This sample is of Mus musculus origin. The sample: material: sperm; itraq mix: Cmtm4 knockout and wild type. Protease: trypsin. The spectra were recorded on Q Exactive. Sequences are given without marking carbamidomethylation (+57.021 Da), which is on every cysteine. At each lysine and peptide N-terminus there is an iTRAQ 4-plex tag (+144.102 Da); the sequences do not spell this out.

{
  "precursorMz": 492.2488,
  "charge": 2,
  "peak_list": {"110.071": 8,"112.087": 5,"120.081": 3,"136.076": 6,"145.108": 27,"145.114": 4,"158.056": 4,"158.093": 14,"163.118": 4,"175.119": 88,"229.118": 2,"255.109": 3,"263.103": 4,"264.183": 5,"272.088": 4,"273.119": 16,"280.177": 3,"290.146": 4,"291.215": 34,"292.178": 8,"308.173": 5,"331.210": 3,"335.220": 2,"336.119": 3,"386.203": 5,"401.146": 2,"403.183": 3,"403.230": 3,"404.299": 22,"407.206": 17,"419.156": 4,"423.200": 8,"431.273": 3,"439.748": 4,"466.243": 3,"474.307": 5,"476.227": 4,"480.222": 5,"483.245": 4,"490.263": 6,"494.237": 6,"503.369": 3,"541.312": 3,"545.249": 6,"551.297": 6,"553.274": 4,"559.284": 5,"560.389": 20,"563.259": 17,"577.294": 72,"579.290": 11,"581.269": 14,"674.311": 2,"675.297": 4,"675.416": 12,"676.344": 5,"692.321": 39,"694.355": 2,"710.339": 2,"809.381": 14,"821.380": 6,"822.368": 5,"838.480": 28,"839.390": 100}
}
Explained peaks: 175.119 -> y1 +R; 290.146 -> y2 +D; 403.230 -> y3 +L; 490.263 -> y4 +S; 577.294 -> y5 +S; 692.321 -> y6 +D; 292.178 -> b1 +F; 407.206 -> b2 +D; 494.237 -> b3 +S; 581.269 -> b4 +S; 694.355 -> b5 +L; 809.381 -> b6 +D; 158.093 -> y1-NH3; 273.119 -> y2-NH3; 386.203 -> y3-NH3; 559.284 -> y5-H2O; 674.311 -> y6-H2O; 675.297 -> y6-NH3; 476.227 -> b3-H2O; 563.259 -> b4-H2O; 676.344 -> b5-H2O; 264.183 -> a1; 466.243 -> a3; 553.274 -> a4; 483.245 -> prec-H2O^2; 229.118 -> internal-LD; 403.183 -> internal-DSSL; 112.087 -> imm R-NH3; 120.081 -> imm F; 145.108 -> tag ion
Candidates, best first: {"FDSSLDR": "99%"}
Modifications: only the fixed ones
Formula: C39[13C]3H66N11[15N]O15
Explained intensity: 54%
Bonds covered: 6 of 6
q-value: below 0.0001
Order not fixed by the main ion series: none